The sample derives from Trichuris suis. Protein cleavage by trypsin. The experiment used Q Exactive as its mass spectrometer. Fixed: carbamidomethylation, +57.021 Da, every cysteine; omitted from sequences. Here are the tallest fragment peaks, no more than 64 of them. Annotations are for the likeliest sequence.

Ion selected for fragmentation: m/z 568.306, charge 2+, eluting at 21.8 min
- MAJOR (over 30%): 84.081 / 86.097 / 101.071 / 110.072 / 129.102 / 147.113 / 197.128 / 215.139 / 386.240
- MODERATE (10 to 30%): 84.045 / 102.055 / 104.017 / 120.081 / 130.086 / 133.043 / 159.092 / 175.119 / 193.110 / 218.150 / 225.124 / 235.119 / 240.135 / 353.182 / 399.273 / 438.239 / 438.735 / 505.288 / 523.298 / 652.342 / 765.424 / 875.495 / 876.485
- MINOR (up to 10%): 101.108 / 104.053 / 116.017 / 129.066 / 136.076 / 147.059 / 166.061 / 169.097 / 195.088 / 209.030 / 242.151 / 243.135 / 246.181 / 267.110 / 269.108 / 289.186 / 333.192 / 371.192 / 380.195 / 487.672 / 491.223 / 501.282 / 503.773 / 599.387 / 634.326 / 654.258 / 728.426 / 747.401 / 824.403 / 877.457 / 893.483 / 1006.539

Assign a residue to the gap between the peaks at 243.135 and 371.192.
The interval measures 128.057 and matches glutamine (Q), residue mass 128.059.

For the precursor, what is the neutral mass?
Result 1134.597 Da; calc: (m/z − 1.00728) × 2.

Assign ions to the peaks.
y1 +K = 147.113; y2 +A = 218.150; y3 +A = 289.186; y4 +P = 386.240; y5 +H = 523.298; y6 +E = 652.342; y7 +I = 765.424; y8 +Q = 893.483; b2 +EL = 243.135; b3 +Q = 371.192; y1-H2O = 129.102; y1-NH3 = 130.086; y6-H2O = 634.326; y8-H2O++ = 438.239; y8-NH3++ = 438.735; b2-H2O = 225.124; b3-H2O = 353.182; a1 = 102.055; a2 = 215.139; int. PA = 169.097; int. HP = 235.119; int. PAA = 240.135; int. LQ = 242.151; int. EH = 267.110; int. IEH = 380.195; imm E-H2O = 84.045; imm K-NH3 = 84.081; imm L/I = 86.097; imm Q = 101.071; imm K = 101.108; imm H = 110.072

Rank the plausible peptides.
ELQIEHPAAK 90%

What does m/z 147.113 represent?
The m/z 147.113 peak is y1, meaning the last residue (K), charge 1+.

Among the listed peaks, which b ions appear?
b2 and b3.